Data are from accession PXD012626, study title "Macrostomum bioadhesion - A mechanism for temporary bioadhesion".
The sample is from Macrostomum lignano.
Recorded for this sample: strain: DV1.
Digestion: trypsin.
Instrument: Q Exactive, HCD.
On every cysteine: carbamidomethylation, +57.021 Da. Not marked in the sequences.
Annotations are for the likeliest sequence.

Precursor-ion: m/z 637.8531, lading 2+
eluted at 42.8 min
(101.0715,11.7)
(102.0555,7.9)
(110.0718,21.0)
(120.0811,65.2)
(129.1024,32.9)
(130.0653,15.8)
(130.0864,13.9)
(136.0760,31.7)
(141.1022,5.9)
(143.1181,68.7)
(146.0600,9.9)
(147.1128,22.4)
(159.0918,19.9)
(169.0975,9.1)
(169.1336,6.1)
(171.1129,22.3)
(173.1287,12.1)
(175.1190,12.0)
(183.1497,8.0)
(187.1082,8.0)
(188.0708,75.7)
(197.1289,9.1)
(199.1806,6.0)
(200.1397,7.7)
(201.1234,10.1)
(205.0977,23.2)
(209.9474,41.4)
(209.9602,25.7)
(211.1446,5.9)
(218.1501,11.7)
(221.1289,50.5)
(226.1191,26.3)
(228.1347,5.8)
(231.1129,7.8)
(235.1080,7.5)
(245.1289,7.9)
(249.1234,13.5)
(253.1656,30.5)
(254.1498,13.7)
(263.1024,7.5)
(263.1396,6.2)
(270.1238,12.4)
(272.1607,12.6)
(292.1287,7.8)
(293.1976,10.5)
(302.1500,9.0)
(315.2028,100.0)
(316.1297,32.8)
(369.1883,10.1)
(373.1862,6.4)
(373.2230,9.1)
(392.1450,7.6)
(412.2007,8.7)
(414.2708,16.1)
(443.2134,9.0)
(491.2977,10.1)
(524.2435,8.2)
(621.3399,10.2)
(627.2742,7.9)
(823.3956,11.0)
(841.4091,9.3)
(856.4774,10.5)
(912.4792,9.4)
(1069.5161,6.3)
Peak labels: {"102.06": "E immonium", "120.08": "F immonium", "129.10": "y(1)-H2O", "130.09": "y(1)-NH3", "143.12": "a(2)", "147.11": "y(1)", "171.11": "b(2)", "200.14": "y(2)-H2O", "201.12": "y(2)-NH3", "218.15": "y(2)", "254.15": "b(3)-H2O", "272.16": "b(3)", "315.20": "y(3)", "392.15": "internal FED", "414.27": "y(4)", "443.21": "internal EDVV", "856.48": "y(8)"}
Peptide: GITFEDVVVPAK [confident, 99%]
Elemental formula: C59H95N13O18
Monoisotopic mass: 1273.6918 Da
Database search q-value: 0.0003